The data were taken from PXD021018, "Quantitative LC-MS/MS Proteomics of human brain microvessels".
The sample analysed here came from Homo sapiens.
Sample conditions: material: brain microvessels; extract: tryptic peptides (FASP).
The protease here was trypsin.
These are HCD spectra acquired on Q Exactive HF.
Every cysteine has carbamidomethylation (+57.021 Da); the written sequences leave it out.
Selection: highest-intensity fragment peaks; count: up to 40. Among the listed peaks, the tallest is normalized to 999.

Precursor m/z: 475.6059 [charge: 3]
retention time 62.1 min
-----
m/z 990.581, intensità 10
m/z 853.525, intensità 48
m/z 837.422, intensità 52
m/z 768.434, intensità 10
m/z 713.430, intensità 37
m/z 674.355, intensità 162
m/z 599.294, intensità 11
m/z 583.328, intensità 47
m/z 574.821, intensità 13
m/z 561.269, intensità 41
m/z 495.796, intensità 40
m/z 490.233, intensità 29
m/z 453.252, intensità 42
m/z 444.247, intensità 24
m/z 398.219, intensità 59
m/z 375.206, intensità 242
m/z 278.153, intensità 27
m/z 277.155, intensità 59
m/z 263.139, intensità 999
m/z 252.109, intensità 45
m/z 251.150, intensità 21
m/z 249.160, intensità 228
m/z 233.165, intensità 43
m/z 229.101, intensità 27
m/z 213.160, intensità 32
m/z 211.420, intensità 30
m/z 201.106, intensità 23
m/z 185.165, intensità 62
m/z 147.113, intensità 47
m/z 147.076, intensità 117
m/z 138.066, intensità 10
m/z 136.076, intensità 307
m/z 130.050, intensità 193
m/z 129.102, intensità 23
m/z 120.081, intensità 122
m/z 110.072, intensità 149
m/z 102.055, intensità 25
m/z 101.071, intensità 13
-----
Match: FLHNSILRPSLQ (prob. 0.99)
Modified residues: none; Elemental formula: C65H105N19O17; Intensity explained: 23%; Bond coverage: 6 of 11; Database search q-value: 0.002; Protein: Glutathione hydrolase 5 proenzyme (GGT5, P36269); Protein positions: 183-194; Taxon: Homo sapiens
Matched peaks:
-----
m/z 990.581, intensità 10 ?
m/z 853.525, intensità 48 ?
m/z 837.422, intensità 52 ?
m/z 768.434, intensità 10 ?
m/z 713.430, intensità 37 y6
m/z 674.355, intensità 162 ?
m/z 599.294, intensità 11 b5
m/z 583.328, intensità 47 b10++
m/z 574.821, intensità 13 ?
m/z 561.269, intensità 41 ?
m/z 495.796, intensità 40 ?
m/z 490.233, intensità 29 ?
m/z 453.252, intensità 42 ?
m/z 444.247, intensità 24 y4
m/z 398.219, intensità 59 b3
m/z 375.206, intensità 242 ?
m/z 278.153, intensità 27 ?
m/z 277.155, intensità 59 ?
m/z 263.139, intensità 999 ?
m/z 252.109, intensità 45 ?
m/z 251.150, intensità 21 ?
m/z 249.160, intensità 228 ?
m/z 233.165, intensità 43 a2
m/z 229.101, intensità 27 ?
m/z 213.160, intensità 32 ?
m/z 211.420, intensità 30 ?
m/z 201.106, intensità 23 ?
m/z 185.165, intensità 62 ?
m/z 147.113, intensità 47 ?
m/z 147.076, intensità 117 y1
m/z 138.066, intensità 10 ?
m/z 136.076, intensità 307 ?
m/z 130.050, intensità 193 y1-NH3
m/z 129.102, intensità 23 ?
m/z 120.081, intensità 122 immonium F
m/z 110.072, intensità 149 immonium H
m/z 102.055, intensità 25 ?
m/z 101.071, intensità 13 immonium Q
-----